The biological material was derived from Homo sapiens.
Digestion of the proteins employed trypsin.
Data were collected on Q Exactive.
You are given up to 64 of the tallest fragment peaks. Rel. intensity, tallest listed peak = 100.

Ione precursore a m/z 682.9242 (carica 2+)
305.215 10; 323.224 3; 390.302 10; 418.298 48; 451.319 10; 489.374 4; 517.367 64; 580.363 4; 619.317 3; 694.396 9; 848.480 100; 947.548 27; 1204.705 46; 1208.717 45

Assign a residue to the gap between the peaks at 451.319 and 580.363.
They sit 129.044 apart, and that matches glutamate (E) (residue mass 129.043).

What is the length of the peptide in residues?
7 amino acid residues.

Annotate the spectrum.
451.319 [y1+]; 580.363 [y2+]; 848.480 [y5+]; 947.548 [y6+]; 418.298 [b1+]; 517.367 [b2+]; 390.302 [a1+]; 489.374 [a2+]; 305.215 [tag ion]

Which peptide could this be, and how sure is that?
[+304.2071]-IVPGNEK[+304.2071]
Assignment confidence: 0.99
Other candidates: none close

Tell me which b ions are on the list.
b1 and b2.

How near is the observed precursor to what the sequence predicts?
Calc. m/z 682.9233, error +1.3 ppm.

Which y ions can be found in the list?
y1, y2, y5 and y6.